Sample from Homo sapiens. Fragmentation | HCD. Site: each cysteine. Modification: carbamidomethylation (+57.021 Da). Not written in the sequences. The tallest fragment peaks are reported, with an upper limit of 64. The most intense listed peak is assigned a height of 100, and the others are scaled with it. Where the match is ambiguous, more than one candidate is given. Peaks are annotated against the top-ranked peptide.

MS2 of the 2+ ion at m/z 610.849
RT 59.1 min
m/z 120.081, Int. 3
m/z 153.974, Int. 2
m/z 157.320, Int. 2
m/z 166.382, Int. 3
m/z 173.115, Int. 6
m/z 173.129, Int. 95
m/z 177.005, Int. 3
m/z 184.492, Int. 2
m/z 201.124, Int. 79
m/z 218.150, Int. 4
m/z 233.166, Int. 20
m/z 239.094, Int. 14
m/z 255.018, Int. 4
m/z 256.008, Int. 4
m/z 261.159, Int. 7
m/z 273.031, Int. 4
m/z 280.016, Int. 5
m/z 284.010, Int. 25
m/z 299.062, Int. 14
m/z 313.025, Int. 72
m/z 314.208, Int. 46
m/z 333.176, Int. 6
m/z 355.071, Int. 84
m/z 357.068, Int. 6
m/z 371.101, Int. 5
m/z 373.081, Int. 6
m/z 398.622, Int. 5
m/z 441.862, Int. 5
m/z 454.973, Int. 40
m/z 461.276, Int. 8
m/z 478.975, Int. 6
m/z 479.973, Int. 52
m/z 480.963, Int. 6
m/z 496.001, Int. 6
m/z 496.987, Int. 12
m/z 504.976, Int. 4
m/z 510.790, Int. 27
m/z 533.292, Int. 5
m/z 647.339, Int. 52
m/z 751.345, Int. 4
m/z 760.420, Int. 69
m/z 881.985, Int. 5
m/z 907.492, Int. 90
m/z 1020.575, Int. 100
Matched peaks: 218.150 is y2 | 333.176 is y3 | 533.292 is y5 | 647.339 is y6 | 760.420 is y7 | 907.492 is y8 | 1020.575 is y9 | 510.790 is y9²⁺ | 201.124 is b2 | 314.208 is b3 | 461.276 is b4 | 173.129 is a2 | 233.166 is internal LF-CO | 261.159 is internal LF | 120.081 is imm F
Peptide: SILFLNSLDAK
Estimated probability: 0.99
Could also be: none
PTMs: none; Chemical formula: C56H93N13O17; Theoretical neutral mass: 1219.6812 Da; Intensity explained: 60%; Cleavages seen: 7 of 10; Residues the ladder does not order: S1-I2, S7-L8, A10-K11